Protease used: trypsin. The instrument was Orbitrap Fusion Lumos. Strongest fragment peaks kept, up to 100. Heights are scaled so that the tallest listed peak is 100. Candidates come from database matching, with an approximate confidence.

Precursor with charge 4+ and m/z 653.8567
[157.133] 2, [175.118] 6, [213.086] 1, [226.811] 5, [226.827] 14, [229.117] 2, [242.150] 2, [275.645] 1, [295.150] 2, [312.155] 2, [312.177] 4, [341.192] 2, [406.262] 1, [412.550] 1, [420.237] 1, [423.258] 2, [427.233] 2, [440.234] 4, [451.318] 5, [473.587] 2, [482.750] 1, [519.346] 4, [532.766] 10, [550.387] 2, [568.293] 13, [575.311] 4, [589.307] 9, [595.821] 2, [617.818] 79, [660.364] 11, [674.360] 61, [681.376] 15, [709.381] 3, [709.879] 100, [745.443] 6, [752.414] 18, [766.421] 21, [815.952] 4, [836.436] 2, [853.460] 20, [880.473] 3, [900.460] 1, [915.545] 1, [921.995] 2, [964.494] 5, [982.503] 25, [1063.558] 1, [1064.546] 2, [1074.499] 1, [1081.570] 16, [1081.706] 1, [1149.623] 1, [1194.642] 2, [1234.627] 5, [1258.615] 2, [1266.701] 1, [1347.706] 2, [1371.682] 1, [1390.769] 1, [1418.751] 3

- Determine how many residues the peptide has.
  Peptide length = 22 residues.

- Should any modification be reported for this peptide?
  Yes, this peptide has a TMTpro tag on the N-terminus.

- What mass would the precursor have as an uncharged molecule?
  Applying (m/z − 1.00728) × 4 yields 2611.398 Da.

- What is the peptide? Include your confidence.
  1. (+304.21)-DRESGGTGLGLAIVETAIQQHR, near certain, 99%

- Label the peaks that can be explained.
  {"175.118": "y1", "312.177": "y2", "440.234": "y3", "568.293": "y4", "681.376": "y5", "341.192": "y5 2+", "752.414": "y6", "853.460": "y7", "427.233": "y7 2+", "982.503": "y8", "1081.570": "y9", "420.237": "b1", "532.766": "b8 2+", "589.307": "b9 2+", "1234.627": "b10", "617.818": "b10 2+", "1347.706": "b11", "674.360": "b11 2+", "1418.751": "b12", "709.879": "b12 2+", "766.421": "b13 2+", "815.952": "b14 2+", "880.473": "b15 2+", "295.150": "y2-NH3", "836.436": "y7-NH3", "964.494": "y8-H2O", "482.750": "y8-H2O 2+", "1063.558": "y9-H2O", "921.995": "b16-H2O 2+", "229.117": "int VE", "242.150": "int IQ"}

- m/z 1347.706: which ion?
  m/z 1347.706: b11, the first 11 residues (DRESGGTGLGL), charge 1+.

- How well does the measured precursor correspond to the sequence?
  Theoretical m/z 653.8573; mass error -1.0 ppm.

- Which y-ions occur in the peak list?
  y1, y2, y3, y4, y5, y6, y7, y8 and y9.